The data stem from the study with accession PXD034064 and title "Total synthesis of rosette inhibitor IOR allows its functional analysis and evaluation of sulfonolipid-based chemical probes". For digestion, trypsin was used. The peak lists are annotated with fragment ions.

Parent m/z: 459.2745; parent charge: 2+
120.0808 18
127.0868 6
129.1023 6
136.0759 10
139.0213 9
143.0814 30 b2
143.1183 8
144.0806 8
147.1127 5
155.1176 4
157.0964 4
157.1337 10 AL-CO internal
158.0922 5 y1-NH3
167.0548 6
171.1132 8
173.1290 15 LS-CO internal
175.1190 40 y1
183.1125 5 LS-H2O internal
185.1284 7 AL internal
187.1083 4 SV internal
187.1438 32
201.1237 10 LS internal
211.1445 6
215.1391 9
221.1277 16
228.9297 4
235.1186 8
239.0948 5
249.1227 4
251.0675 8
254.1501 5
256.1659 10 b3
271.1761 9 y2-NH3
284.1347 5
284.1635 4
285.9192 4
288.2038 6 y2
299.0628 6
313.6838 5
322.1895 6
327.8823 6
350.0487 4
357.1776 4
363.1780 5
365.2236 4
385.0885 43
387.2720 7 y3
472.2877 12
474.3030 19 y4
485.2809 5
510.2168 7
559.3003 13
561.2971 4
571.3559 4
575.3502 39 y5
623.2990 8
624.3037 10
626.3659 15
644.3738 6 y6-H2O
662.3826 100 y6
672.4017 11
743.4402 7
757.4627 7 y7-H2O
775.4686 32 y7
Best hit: AALSTSVLR
Confidence: 99%
PTMs: none
Precursor error: +0.3 ppm
Protein match: Uncharacterized protein (PTSG_01927, F2TZC9)
Protein's organism: Salpingoeca rosetta
Neutral mass: 916.534 Da
Residues the ladder does not order: none